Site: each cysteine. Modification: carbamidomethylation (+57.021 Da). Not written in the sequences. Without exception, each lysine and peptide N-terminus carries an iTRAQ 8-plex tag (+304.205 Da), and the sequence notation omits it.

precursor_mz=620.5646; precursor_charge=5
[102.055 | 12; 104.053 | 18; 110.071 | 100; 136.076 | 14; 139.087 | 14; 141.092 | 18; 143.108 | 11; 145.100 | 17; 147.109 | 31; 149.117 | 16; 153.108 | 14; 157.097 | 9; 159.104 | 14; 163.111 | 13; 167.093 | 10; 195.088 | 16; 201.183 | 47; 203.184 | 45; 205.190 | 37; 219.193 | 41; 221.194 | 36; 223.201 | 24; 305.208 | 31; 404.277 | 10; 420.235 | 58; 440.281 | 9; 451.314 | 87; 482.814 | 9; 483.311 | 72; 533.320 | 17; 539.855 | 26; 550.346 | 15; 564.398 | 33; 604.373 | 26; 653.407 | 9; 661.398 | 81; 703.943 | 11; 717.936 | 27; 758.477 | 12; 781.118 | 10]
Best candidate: DIKLENLMLDKDGHIK
Reliability: 45%
Other contenders: DLKLENLMLDKDGHIK 45%
The sequence fits with Ile and with Leu.
Precursor neutral mass: 3097.787 Da
Peak assignments (top candidate):
y1	451.31
y2	564.40
y4	758.48
y6^2	653.41
b1	420.24
b2	533.32
b3^2	483.31
b4^2	539.86
b5^2	604.37
b6^2	661.40
b7^2	717.94
b12^3	781.12
internal-GH-28	167.09
internal-GH	195.09
imm E	102.06
imm M	104.05
imm H	110.07
tag ion	305.21

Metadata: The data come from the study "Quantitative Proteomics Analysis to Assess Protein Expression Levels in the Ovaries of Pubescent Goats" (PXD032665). Biological source: Capra hircus. Sample details: strain: Anhui white goat; material: ovary; itraq mix: prepubertal and pubertal ovaries. Peptides were generated by digestion with trypsin. Instrument: Q Exactive HF.